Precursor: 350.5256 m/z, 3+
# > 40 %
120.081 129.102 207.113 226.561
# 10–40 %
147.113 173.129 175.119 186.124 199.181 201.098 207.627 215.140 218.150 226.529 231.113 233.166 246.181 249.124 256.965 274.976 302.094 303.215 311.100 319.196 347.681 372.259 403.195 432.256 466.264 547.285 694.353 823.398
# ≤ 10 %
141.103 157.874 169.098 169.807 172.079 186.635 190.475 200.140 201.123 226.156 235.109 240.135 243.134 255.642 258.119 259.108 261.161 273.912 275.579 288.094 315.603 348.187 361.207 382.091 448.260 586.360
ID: LLEFDEKR, 0.99
Modified residues: none
Chemical formula: C47H76N12O15
Error: -0.3 ppm
Explained intensity: 27%
Bonds covered: 6 of 7
Neutral mass: 1048.555 Da
Peak annotations:
120.081: imm. F
175.119: y1
199.181: a2
207.627: y3-H2O^2+
303.215: y2
347.681: y5^2+
403.195: y6-H2O^2+
432.256: y3
547.285: y4
694.353: y5
823.398: y6

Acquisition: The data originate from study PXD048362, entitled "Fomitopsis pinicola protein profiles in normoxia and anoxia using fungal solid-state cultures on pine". Origin (species): Fomitopsis pinicola. Peptides were produced with trypsin as the protease. Instrument for these spectra: Orbitrap Exploris 480.